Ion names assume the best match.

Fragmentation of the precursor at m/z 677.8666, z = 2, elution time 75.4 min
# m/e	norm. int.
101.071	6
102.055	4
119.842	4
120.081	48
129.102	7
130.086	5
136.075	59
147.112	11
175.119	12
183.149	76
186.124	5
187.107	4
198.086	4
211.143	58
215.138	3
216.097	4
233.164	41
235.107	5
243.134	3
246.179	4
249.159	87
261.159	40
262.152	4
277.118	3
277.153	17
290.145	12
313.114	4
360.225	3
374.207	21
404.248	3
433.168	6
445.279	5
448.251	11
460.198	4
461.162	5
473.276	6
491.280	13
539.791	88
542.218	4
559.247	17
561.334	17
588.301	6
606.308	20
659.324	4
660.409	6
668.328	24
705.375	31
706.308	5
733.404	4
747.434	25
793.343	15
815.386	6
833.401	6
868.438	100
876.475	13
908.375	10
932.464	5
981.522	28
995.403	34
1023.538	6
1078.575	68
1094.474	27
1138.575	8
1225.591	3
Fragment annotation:
  147.112 y1 +K
  246.179 y2 +V
  404.248 y4 +SA
  491.280 y5 +S
  606.308 y6 +D
  705.375 y7 +V
  868.438 y8 +Y
  981.522 y9 +L
  1078.575 y10 +P
  539.791 y10²⁺
  277.153 b2 +YI
  374.207 b3 +P
  129.102 y1-H2O
  130.086 y1-NH3
  588.301 y6-H2O
  249.159 a2
  183.149 internal-IP-CO
  211.143 internal-IP
  473.276 internal-PLYV
  136.075 imm Y
Leading candidate: YIPLYVDSSAVK
Match confidence: almost certain
Other candidates: n/a
Formula: C64H99N13O19
Precursor error: +0.5 ppm
Bond coverage: 9 of 11
From protein: aldehyde dehydrogenase (NAD(+)) (AXG93_4697s1420, A0A176VR80)
Position in protein: 326-337

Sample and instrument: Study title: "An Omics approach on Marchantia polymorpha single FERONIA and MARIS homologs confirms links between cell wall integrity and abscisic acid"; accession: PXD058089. The sample was taken from Marchantia polymorpha. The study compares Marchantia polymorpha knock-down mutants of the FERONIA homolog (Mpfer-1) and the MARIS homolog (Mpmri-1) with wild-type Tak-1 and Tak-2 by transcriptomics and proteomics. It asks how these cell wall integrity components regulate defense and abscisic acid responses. The sample: run type: fraction series; material: thallus with rhizoids; pooled conditions: Tak-1, Tak-2, Mpfer-1, Mpmri-1; extract: strong cation exchange fractionation; fraction: SCX fraction 6. Enzyme: trypsin. The spectra come from Q Exactive Plus, and fragmentation was by HCD.